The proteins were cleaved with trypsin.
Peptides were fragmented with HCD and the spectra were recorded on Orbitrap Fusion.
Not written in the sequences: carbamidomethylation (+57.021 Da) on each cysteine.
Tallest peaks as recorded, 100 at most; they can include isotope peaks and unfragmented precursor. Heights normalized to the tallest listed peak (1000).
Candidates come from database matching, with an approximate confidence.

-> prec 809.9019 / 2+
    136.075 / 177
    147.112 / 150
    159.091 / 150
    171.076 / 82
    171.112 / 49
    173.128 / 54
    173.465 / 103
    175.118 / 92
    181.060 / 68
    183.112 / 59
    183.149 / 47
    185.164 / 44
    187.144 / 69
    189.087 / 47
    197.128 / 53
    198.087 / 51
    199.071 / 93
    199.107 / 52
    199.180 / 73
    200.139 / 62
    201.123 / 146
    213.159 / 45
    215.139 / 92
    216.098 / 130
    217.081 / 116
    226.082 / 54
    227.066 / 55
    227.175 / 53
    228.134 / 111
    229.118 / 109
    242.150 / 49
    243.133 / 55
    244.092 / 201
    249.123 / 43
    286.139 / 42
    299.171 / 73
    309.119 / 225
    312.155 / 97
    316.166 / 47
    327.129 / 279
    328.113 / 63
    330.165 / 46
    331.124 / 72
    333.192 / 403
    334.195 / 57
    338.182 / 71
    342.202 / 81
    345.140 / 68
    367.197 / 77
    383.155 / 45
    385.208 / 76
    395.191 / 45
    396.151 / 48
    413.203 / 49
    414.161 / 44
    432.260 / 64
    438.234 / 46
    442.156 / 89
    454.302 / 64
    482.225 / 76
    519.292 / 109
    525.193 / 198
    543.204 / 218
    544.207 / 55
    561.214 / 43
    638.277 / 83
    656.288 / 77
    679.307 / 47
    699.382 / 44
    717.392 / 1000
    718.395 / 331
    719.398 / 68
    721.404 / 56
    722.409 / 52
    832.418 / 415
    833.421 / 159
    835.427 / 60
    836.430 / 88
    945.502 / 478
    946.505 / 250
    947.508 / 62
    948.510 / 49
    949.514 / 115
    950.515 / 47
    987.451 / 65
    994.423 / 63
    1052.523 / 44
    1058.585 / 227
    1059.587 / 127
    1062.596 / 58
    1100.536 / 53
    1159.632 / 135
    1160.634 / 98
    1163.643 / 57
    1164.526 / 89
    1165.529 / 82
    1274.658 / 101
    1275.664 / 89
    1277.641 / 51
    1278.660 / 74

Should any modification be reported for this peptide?
The answer is no.

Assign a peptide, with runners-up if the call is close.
{"ESQDTLLDPTSVWK": "99%"}

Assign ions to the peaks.
147.112 y1+ | 333.192 y2+ | 432.260 y3+ | 519.292 y4+ | 717.392 y6+ | 832.418 y7+ | 945.502 y8+ | 1058.585 y9+ | 1159.632 y10+ | 1274.658 y11+ | 217.081 b2+ | 345.140 b3+ | 561.214 b5+ | 316.166 y2-NH3+ | 699.382 y6-H2O+ | 199.071 b2-H2O+ | 327.129 b3-H2O+ | 328.113 b3-NH3+ | 442.156 b4-H2O+ | 543.204 b5-H2O+ | 656.288 b6-H2O+ | 189.087 a2+ | 171.112 int PT-CO | 187.144 int TL-CO | 197.128 int TL-H2O | 198.087 int SQ-H2O | 199.107 int PT | 199.180 int LL-CO | 201.123 int LD-CO | 215.139 int TL | 216.098 int SQ | 227.175 int LL | 229.118 int LD | 244.092 int QD | 286.139 int PTS | 312.155 int DTL-H2O | 330.165 int DTL | 331.124 int SQD | 342.202 int LLD | 385.208 int PTSV | 159.091 immonium W | 334.195 y2+ 13C | 544.207 b5-H2O+ 13C | 718.395 y6+ 13C | 719.398 y6+ 13C2 | 833.421 y7+ 13C | 946.505 y8+ 13C | 947.508 y8+ 13C2 | 948.510 y8+ 13C3 | 1059.587 y9+ 13C | 1160.634 y10+ 13C | 1275.664 y11+ 13C

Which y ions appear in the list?
y1, y2, y3, y4, y6, y7, y8, y9, y10 and y11.

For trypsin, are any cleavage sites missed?
None were missed.

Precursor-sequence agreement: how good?
Theoretical m/z 809.9016; mass error +0.4 ppm.